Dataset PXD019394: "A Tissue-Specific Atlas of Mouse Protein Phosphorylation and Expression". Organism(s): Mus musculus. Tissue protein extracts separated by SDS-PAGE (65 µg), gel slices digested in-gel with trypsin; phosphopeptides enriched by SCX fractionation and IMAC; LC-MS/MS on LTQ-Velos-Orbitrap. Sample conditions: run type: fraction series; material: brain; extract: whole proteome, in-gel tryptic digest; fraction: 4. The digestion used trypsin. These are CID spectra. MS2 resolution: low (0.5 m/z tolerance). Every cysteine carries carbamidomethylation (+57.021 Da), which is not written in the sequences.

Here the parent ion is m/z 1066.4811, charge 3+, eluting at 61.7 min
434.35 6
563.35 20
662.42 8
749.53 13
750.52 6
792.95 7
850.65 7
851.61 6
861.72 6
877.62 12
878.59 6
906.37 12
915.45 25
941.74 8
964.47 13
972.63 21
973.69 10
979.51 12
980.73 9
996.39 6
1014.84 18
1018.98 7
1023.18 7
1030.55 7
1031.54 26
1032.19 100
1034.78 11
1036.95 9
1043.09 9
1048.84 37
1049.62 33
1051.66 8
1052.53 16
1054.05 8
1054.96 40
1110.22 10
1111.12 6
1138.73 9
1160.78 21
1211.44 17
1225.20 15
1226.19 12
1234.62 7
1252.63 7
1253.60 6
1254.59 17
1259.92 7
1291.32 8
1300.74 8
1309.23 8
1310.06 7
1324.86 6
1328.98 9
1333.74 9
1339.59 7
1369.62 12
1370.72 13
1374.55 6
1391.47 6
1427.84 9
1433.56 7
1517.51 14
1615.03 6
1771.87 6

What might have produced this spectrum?
QTSTDPFTTSSTDPFSASSNSSNTSVETWK (prob. 90%)

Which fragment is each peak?
434.35 -> y3, 563.35 -> y4, 662.42 -> y5, 749.53 -> y6 or y14^2, 792.95 -> y15^2, 877.62 -> b17-H2O^2, 964.47 -> y8 or b19-H2O^2, 972.63 -> y18^2, 979.51 -> b9, 1023.18 -> y19^2, 1030.55 -> b20^2, 1051.66 -> y9, 1110.22 -> y21^2, 1138.73 -> y10, 1160.78 -> y22^2, 1211.44 -> y23^2, 1225.20 -> b24^2, 1234.62 -> y11-H2O, 1252.63 -> y11, 1253.60 -> y11+i, 1254.59 -> b12, 1309.23 -> b26-H2O^2, 1339.59 -> y12, 1369.62 -> b13, 1771.87 -> b17

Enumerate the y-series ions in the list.
y3, y4, y5, y9, y10, y11, y12, y15, y18, y19, y21, y22 and y23.

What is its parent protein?
Epidermal growth factor receptor substrate 15 (Eps15, P42567), residues 661 to 690.